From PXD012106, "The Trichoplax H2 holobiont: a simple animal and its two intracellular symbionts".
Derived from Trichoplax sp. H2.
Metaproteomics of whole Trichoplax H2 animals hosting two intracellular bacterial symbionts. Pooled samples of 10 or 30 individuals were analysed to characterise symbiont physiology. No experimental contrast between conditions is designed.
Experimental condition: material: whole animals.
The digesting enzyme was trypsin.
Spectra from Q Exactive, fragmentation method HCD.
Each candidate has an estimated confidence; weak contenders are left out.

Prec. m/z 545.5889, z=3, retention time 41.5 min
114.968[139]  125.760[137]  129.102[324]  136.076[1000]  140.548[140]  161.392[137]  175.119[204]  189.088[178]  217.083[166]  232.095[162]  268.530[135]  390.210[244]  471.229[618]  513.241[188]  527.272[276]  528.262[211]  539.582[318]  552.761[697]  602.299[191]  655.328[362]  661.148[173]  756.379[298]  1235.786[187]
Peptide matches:
1) QSSEVYNATQHSQR, probability 99%
PTMs: none
Theoretical neutral mass: 1633.7445 Da
Error: +0.3 ppm
Intensity explained: 70%
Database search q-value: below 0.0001
Protein: CCHC-type domain-containing protein (TRIADDRAFT_63677, B3RPV3)
Location: 144-157
Precursor neutral mass: 1633.745 Da
Fragment matches: 136.08 (Y immonium), 175.12 (y1), 189.09 (internal SE-CO), 217.08 (internal SE), 390.21 (y3), 471.23 (y8 2+), 527.27 (y4), 539.58 (precursor-H2O 3+), 552.76 (y9 2+), 602.30 (y10 2+), 655.33 (y5), 756.38 (y6)